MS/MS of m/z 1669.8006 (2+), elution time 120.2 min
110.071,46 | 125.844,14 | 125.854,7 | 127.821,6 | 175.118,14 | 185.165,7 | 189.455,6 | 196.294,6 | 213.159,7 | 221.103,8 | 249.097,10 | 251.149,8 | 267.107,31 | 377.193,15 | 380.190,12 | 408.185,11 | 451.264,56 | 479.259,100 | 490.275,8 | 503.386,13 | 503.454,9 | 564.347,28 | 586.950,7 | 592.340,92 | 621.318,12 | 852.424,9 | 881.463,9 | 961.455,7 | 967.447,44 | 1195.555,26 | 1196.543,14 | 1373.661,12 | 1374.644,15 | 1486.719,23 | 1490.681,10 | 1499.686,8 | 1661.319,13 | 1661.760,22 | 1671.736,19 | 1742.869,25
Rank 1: VIEHIMEDLDTNADKQLSFEEFIMLMAR 99%
Modified residues: none
Chemical formula: C146H232N36O47S3
Calculated monoisotopic mass: 3337.6033 Da
Error: -5.0 ppm
Matched intensity: 76%
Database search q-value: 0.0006
Measured neutral mass: 3337.587 Da
Marked peaks:
  110.07 Imm-H
  175.12 y(1)
  185.17 a(2)
  213.16 b(2)
  249.10 int EH-H2O
  251.15 int HI
  267.11 int EH
  377.19 y(3)
  380.19 int IEH
  451.26 a(4)
  479.26 b(4)
  490.28 y(4)
  564.35 a(5)
  592.34 b(5)
  621.32 y(5)
  852.42 b(7)
  881.46 y(7)
  967.45 b(8)
  1195.56 b(10)
  1373.66 y(11)
  1486.72 y(12)
  1490.68 y(25)-NH3²⁺
  1742.87 y(14)

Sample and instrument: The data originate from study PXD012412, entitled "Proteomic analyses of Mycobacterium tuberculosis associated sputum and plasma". The study covers Mycobacterium tuberculosis and Homo sapiens. Sample conditions: extract: FASP tryptic digest. The digestion used trypsin. Spectra were acquired by HCD fragmentation; the instrument was Q Exactive.